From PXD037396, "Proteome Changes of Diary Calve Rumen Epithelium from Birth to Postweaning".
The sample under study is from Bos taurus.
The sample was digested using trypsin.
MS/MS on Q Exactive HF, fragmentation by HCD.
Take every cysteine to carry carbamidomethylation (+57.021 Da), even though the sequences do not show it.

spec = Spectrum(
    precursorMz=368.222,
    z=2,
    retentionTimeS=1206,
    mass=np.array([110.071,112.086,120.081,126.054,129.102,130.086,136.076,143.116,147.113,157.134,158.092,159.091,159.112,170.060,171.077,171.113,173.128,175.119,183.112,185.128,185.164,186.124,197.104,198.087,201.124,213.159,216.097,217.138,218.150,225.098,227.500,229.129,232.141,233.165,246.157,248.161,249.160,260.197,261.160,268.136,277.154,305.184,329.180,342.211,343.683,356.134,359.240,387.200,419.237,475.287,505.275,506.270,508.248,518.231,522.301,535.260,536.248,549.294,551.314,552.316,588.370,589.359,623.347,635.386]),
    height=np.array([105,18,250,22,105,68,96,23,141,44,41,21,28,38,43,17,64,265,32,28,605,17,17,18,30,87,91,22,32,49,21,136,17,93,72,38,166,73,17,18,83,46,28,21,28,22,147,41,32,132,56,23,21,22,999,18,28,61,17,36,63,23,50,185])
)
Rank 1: FIGTGIK
Confidence: 70%
Alternatives: FLALGSK (25%)
The evidence is split between these peptides.
Neutral mass: 734.429 Da
Peak annotations (best match):
120.08  imm(F)
129.10  y1-H2O
130.09  y1-NH3
147.11  y1
201.12  y4-NH3++
233.17  a2
260.20  y2
261.16  b2
475.29  y5
588.37  y6